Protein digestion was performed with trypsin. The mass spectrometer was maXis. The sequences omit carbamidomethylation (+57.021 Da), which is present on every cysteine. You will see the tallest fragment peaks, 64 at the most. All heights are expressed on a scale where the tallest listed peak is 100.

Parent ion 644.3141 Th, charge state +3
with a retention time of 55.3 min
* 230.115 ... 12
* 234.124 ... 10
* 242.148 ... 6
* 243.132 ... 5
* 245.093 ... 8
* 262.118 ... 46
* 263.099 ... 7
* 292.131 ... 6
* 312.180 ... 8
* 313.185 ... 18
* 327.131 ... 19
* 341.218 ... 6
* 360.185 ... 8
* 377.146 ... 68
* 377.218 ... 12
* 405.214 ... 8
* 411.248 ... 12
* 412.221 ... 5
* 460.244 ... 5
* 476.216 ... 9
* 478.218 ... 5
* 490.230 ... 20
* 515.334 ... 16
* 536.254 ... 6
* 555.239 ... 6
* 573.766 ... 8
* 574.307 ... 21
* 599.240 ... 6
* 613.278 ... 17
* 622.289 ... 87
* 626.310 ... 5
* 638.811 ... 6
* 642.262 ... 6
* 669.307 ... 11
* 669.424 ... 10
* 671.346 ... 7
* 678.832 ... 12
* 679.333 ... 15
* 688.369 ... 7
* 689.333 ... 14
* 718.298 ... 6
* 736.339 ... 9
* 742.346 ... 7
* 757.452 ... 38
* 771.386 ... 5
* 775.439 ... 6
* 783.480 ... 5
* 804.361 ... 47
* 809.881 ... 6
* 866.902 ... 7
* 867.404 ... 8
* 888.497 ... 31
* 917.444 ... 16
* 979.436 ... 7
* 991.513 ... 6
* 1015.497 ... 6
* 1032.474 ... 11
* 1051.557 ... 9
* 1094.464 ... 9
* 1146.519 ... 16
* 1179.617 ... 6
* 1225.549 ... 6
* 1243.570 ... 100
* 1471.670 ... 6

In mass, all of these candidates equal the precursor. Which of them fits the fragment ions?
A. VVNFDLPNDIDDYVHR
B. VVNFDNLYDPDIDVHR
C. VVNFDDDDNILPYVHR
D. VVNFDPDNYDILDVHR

Candidate A: VVNFDLPNDIDDYVHR. In terms of matched b and y ions, the counts are 18 for A, 9 for B, 9 for C and 8 for D.

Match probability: 99%
Fragment annotation:
1243.570 → y10
622.289 → y10(2+)
377.146 → int NFD
804.361 → y6
262.118 → int NF
574.307 → y4
490.230 → int NFDL
327.131 → int PND
313.185 → b3
613.278 → y10-H2O(2+)
917.444 → y7
1146.519 → y9
679.333 → y11(2+) isotope
689.333 → y5
678.832 → y11(2+)
411.248 → y3
1032.474 → y8
234.124 → int NF-CO
476.216 → int VNFD
736.339 → y12(2+)
312.180 → y2
573.766 → y9(2+)
867.404 → y14(2+) isotope
688.369 → b6
866.902 → y14(2+)
671.346 → b6-NH3
1225.549 → b11-NH3
809.881 → y13(2+)
555.239 → int PNDID
1471.670 → y12